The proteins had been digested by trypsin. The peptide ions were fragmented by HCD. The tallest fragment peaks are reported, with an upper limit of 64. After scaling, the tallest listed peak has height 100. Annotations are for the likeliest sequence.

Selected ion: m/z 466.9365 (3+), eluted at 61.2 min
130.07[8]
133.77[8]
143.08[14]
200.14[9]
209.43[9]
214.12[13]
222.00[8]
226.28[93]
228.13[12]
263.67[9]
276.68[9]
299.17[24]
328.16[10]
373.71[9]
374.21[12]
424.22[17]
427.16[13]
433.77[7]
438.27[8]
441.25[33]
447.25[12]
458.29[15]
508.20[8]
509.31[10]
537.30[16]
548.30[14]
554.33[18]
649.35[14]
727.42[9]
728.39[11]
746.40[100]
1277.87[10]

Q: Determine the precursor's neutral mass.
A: From (m/z − 1.00728) × 3 we get 1397.788 Da.

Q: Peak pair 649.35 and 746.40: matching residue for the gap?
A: Spacing 97.05 -> proline (P), residue mass 97.05.

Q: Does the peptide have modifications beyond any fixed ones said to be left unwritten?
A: None.

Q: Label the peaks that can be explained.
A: 447.25 y5; 548.30 y6 +T; 649.35 y7 +T; 746.40 y8 +P; 373.71 y8++; 143.08 b2 +AA; 214.12 b3 +A; 441.25 b5 +LN; 554.33 b6 +I; 200.14 y2-H2O; 728.39 y8-H2O; 424.22 b5-NH3; 537.30 b6-NH3; 228.13 LN internal; 299.17 ALN internal

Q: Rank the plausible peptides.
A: {"AAALNIVPTTTGAAK": "99%"}

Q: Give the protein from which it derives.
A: Glyceraldehyde-3-phosphate dehydrogenase A, chloroplastic (GAPA, P50362, Chlamydomonas reinhardtii), residues 238 to 252 (other genes whose proteins hold it: 1).

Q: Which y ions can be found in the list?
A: y5, y6, y7 and y8.

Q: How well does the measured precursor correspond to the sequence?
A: From the calculated m/z, 466.9366, an error of -0.1 ppm follows.